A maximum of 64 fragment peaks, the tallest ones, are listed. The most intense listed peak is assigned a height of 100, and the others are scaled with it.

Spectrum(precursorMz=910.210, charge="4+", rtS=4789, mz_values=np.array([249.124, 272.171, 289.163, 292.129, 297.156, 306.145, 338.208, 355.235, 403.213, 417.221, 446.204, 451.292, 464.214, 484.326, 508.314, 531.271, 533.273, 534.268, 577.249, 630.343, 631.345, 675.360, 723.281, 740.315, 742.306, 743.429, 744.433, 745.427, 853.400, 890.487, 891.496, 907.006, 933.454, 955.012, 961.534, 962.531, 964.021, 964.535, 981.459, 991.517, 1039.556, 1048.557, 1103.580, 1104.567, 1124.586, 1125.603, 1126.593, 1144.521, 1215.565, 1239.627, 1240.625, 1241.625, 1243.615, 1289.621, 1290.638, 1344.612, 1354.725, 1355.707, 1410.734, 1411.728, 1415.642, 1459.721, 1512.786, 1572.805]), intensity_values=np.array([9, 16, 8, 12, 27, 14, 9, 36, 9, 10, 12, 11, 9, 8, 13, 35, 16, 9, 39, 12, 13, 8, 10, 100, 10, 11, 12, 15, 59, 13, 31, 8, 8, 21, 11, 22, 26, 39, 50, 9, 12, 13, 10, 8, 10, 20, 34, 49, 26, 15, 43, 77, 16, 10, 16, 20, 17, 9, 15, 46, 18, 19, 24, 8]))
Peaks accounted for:
| m/z | ion |
|---|---|
| 289.163 | y2 +NR |
| 417.221 | y3 +Q |
| 577.249 | y4 +C(+57.02) |
| 740.315 | y5 +Y |
| 853.400 | y6 +I |
| 981.459 | y7 +Q |
| 1144.521 | y8 +Y |
| 1215.565 | y9 +A |
| 1344.612 | y10 +E |
| 1415.642 | y11 +A |
| 355.235 | b3 +QLL |
| 964.021 | b17²⁺ |
| 338.208 | b3-NH3 |
| 451.292 | b4-NH3 |
| 508.314 | b5-NH3 |
| 955.012 | b17-H2O²⁺ |
| 1039.556 | b19-NH3²⁺ |
| 1103.580 | b20-NH3²⁺ |
| 297.156 | internal-PAQ |
Proposed sequence: QLLIGIQDLLNHPNIEDPAQAEAYQIYC(+57.02)QNR
Match confidence: strong
Molecular formula: C159H249N45O51S | Monoisotopic mass: 3636.7995 Da | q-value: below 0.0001 | Order not fixed by the main ion series: Q1-L3, I4-D17, P18-Q20, N30-R31

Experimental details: The protein sample was treated with trypsin for digestion. The fragments were produced by HCD.